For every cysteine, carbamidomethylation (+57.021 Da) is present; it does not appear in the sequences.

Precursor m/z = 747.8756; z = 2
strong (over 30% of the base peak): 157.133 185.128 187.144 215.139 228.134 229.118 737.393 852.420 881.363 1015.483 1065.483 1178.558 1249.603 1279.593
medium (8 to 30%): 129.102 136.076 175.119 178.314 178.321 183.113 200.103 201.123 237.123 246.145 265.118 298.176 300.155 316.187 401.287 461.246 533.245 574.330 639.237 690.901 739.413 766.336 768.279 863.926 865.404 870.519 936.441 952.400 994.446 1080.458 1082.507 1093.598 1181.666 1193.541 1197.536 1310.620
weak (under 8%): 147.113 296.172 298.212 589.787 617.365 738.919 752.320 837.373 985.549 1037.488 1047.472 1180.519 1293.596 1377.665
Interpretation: ALLDADEHAELAQV (prob. 99%)
Formula: C64H103N17O24 | Precursor mass error: +0.3 ppm | Explained intensity: 42% | Bonds covered: 9 of 13 | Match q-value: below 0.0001
Peak labels: a2 (157.133) | b2 (185.128) | y2-H2O (228.134) | y2-NH3 (229.118) | y2 (246.145) | b3 (298.212) | y3-NH3 (300.155) | b10²⁺ (533.245) | b11²⁺ (589.787) | b8 (865.404) | b9 (936.441) | y9-NH3 (994.446) | a10 (1037.488) | b10-H2O (1047.472) | b10 (1065.483) | y10 (1082.507) | b11 (1178.558) | y11-NH3 (1180.519) | y11 (1197.536) | b12 (1249.603) | y12-NH3 (1293.596) | y12 (1310.620) | b13 (1377.665)

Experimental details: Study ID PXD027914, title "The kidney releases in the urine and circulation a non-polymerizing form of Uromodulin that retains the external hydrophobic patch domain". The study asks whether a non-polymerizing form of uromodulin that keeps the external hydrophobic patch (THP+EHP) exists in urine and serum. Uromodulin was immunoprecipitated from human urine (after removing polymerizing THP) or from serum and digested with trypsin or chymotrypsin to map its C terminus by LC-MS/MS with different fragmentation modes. Sample details: organism: Homo sapiens; method: Orbitrap Fusion Lumos, trypsin digest, EThcD. The digestion used trypsin. Peptides were fragmented with HCD.